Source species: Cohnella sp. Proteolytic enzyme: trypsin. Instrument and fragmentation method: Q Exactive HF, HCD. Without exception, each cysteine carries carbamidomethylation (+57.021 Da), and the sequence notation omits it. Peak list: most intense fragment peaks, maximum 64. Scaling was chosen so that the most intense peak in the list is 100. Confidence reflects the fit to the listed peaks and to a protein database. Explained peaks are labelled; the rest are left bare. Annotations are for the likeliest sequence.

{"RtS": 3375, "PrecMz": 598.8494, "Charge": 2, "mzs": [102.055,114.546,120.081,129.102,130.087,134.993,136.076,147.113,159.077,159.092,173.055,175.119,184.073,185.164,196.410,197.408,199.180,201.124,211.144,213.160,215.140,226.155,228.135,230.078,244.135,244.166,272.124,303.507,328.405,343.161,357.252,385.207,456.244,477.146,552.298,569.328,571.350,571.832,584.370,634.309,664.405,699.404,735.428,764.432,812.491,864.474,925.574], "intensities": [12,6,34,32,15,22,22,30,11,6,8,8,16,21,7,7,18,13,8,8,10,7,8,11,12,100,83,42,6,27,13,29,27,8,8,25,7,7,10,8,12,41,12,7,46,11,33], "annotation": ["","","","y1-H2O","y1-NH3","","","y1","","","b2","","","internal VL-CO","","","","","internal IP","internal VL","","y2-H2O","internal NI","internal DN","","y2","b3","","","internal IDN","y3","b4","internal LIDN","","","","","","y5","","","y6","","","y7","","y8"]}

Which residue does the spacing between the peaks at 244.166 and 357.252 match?
The residue mass of leucine or isoleucine (L/I) is 113.084, which matches the gap of 113.086.

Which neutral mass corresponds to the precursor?
1195.684 Da, from (m/z − 1.00728) × 2.

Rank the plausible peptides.
GDVLIDNIIPK [99%]

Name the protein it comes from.
UDP-N-acetylglucosamine 1-carboxyvinyltransferase (murA, A0A3D9HVJ8, Cohnella phaseoli), residues 247 to 257; the same sequence is also encoded elsewhere (other genes: 1).